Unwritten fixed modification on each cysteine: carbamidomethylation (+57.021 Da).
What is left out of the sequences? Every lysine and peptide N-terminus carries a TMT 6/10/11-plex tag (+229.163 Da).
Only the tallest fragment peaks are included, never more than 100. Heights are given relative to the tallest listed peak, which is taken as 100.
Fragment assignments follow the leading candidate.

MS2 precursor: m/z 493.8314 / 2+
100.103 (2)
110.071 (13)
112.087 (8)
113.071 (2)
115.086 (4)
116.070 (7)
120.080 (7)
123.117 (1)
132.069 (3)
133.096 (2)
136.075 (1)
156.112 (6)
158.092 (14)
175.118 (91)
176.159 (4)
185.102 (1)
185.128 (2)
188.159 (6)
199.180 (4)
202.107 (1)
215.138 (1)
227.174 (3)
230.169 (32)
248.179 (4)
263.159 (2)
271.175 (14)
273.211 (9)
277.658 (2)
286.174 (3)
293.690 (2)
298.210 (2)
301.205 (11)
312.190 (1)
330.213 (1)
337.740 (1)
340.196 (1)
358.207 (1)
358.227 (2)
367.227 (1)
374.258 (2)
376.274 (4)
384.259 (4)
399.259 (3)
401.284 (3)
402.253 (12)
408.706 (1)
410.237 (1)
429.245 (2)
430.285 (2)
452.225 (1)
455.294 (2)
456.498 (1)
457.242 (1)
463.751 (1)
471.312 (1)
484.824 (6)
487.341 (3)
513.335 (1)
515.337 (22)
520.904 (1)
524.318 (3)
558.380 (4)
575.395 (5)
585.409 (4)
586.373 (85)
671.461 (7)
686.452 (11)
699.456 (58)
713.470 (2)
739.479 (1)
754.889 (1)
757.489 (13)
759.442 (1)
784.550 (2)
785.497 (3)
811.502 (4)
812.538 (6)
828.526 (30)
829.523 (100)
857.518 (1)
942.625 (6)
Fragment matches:
* 112.087 = imm R-NH3
* 158.092 = y1-NH3
* 175.118 = y1
* 185.128 = internal-LA
* 199.180 = internal-LL-CO
* 215.138 = internal-TL
* 227.174 = internal-LL
* 230.169 = cleaved tag
* 271.175 = y2-NH3
* 273.211 = a1
* 286.174 = internal-TLA
* 298.210 = internal-LAL
* 301.205 = b1
* 374.258 = a2
* 384.259 = y3-NH3
* 399.259 = internal-TLAL
* 401.284 = y3
* 402.253 = b2
* 455.294 = y4-NH3
* 484.824 = precursor-H2O 2+
* 487.341 = a3
* 515.337 = b3
* 558.380 = a4
* 585.409 = y5
* 586.373 = b4
* 671.461 = a5
* 686.452 = y6
* 699.456 = b5
* 784.550 = a6
* 812.538 = b6
Potential peptides:
1) ATLALLR [0.85]
2) ATLALIR [0.05]
Mass alone cannot separate the I and L versions.
Mods: only the fixed ones; Elemental formula: C42[13C]4H84N11[15N]O11; Matched intensity: 61%; Precursor neutral mass: 985.648 Da; Residues the ladder does not order: none

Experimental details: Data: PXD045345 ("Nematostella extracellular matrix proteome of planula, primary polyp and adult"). Origin (species): Nematostella vectensis. Sample details: material: decellularized mesoglea (extracellular matrix). Proteins were digested with trypsin. Instrument: Q Exactive.